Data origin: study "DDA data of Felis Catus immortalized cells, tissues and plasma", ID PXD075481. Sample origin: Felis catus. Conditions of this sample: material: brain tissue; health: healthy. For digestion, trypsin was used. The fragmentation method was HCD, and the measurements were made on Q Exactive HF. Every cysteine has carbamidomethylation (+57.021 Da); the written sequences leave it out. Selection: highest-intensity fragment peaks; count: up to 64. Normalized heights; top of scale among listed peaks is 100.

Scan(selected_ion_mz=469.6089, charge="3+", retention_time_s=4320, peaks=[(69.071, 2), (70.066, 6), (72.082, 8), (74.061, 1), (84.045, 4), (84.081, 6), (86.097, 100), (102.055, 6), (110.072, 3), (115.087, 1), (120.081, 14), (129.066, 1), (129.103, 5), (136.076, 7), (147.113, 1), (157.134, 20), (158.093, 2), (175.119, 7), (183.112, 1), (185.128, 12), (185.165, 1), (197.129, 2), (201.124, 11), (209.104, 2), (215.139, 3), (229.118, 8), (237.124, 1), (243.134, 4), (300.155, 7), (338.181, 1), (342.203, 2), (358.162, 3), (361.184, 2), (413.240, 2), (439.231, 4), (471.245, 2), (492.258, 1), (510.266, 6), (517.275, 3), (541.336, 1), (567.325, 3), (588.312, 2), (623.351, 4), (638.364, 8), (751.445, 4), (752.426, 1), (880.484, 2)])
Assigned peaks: 147.11 y1+ | 74.06 y1++ | 567.33 y4+ | 638.36 y5+ | 751.45 y6+ | 880.48 y7+ | 185.13 b2+ | 413.24 b4+ | 129.10 y1-H2O+ | 157.13 a2+ | 201.12 int(LD-CO) | 215.14 int(IE-CO) | 229.12 int(LD) | 243.13 int(IE) | 300.16 int(ALD) | 342.20 int(LDI) | 358.16 int(DIE) | 471.25 int(LDIE) | 492.26 int(ATYR) | 84.05 immonium E-H2O | 84.08 immonium K-NH3 | 86.10 immonium L/I | 102.06 immonium E | 136.08 immonium Y
Interpretation: LALDIEIATYRK as its M+1 isotope (prob. 0.90)
Formula: C64H108N16O19; Measured neutral mass: 1405.805 Da (M+1 peak); Order not shown by the fragments: L1-A2, L3-D4, T9-R11